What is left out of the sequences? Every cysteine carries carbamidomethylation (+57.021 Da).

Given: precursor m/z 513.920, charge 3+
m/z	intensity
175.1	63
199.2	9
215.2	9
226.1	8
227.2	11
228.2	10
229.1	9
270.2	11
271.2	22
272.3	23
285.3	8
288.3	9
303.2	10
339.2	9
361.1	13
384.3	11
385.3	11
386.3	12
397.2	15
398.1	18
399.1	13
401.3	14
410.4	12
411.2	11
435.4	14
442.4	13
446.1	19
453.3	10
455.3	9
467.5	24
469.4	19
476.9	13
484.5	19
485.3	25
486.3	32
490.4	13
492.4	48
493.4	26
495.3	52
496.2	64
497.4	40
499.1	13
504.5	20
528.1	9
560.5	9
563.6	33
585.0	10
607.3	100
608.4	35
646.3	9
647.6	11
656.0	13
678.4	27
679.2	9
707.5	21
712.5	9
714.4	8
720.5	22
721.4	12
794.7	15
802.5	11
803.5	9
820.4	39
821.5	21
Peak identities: y1 = 175.1, y2 = 272.3, y3 = 435.4, y4 = 492.4, y5 = 607.3, y6 = 720.5, b2 = 215.2, b7 = 707.5, b8 = 820.4, b9²⁺ = 467.5, b3-NH3 = 285.3, b5-H2O = 485.3, b5-NH3 = 486.3, y5 isotope = 608.4, y6 isotope = 721.4, b8 isotope = 821.5
Best match: VDSSNGFLIDGYPR
Estimated probability: 99%
Formula: C68H102N18O23
Calculated monoisotopic mass: 1538.7365 Da
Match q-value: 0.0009
Taxon: Mus musculus
Residues whose order the peaks leave open: V1-D2, S3-F7

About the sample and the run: The sample is from Mus musculus. The proteins were cleaved with trypsin. Instrument used: LTQ Orbitrap Elite. Fragmentation used: CID. Low-resolution MS/MS; allow 0.5 m/z on fragment masses.